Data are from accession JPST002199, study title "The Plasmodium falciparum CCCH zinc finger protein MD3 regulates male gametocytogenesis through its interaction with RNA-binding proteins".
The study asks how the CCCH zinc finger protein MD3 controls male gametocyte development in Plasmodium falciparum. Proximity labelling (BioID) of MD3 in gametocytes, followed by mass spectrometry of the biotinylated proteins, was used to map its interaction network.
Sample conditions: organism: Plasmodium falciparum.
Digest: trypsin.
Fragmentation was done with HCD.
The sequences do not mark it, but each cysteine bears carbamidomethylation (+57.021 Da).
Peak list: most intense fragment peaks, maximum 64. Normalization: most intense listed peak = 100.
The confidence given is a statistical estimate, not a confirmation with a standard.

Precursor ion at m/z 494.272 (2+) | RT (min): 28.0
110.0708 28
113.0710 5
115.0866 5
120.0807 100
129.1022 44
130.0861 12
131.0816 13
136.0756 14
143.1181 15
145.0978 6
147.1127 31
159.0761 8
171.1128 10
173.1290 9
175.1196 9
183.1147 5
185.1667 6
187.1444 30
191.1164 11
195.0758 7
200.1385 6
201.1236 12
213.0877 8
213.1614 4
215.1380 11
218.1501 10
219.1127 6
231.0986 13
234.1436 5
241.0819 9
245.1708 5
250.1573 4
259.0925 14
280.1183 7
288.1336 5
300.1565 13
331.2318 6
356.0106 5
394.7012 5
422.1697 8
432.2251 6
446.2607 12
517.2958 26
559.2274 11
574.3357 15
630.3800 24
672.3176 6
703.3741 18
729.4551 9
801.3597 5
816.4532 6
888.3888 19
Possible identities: {"EEVLADIAK": "65%", "EEVIADIAK": "30%"}
Measured neutral mass: 986.529 Da
Labelled peaks under the best match: y1-H2O = 129.1022, y1 = 147.1127, y5 = 517.2958, y6 = 630.3800, b2 = 259.0925, a2 = 231.0986, int LAD = 300.1565, y1-NH3 = 130.0861, y2-NH3 = 201.1236, y4 = 446.2607, y2 = 218.1501, y7 = 729.4551, b2-H2O = 241.0819, y3 = 331.2318, y2-H2O = 200.1385